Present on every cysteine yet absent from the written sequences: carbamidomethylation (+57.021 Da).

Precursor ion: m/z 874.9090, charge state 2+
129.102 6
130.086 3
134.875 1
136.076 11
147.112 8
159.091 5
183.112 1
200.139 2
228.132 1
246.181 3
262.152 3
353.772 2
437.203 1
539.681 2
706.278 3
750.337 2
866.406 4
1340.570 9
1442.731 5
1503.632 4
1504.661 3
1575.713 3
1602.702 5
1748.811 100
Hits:
#1 [Formyl]-YDENRPYSISSYVK [35%]
Observed mass: 1747.803 Da
Fragment assignments: parent = 1748.811 | Imm-Y = 136.076 | b11 = 1340.570 | y1 = 147.112 | y1-H2O = 129.102 | y12 = 1442.731 | b13 = 1602.702 | b12 = 1503.632 | b5 = 706.278 | y2 = 246.181 | y1-NH3 = 130.086 | int(SSYV) = 437.203

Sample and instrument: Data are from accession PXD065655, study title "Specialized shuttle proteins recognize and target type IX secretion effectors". Source species: Flavobacterium johnsoniae. Experimental condition: strain: CJ1827 (streptomycin-resistant derivative of ATCC 17061); material: cell lysate; medium: Casitone Yeast Extract (CYE); extract: anti-GFP co-immunoprecipitation after DSSO cross-linking. The protease here was trypsin. The instrument used was Q Exactive Plus. Note that fragments of known charge are reported as if singly charged.